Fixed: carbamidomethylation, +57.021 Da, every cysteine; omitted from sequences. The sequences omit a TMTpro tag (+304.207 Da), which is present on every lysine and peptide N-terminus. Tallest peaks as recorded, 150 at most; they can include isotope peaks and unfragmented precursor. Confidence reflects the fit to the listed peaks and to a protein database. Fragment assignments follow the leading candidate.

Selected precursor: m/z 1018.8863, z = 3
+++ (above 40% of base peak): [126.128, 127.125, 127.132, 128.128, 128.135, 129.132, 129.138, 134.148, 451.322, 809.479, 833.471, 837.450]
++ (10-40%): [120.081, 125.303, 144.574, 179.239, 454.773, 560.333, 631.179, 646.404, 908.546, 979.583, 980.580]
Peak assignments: 451.322 y1 +K; 837.450 y4 +PCE; 809.479 b4; 908.546 b5 +V; 979.583 b6 +A; 126.128 reporter ion; 127.125 reporter ion; 127.132 reporter ion; 128.128 reporter ion; 128.135 reporter ion; 129.132 reporter ion; 129.138 reporter ion; 134.148 reporter ion; 980.580 b6 13C
Assignment: VLEYVATGALLTDGPGLQDPCEK
Confidence: 90%
Calculated monoisotopic mass: 3053.6240 Da
Precursor mass error: +4.3 ppm
Intensity explained: 76%
Precursor neutral mass: 3053.637 Da

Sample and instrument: The sample is from Mus musculus. Sample details: material: medial prefrontal cortex. Proteins were cut into peptides with trypsin. Recorded on Orbitrap Fusion Lumos.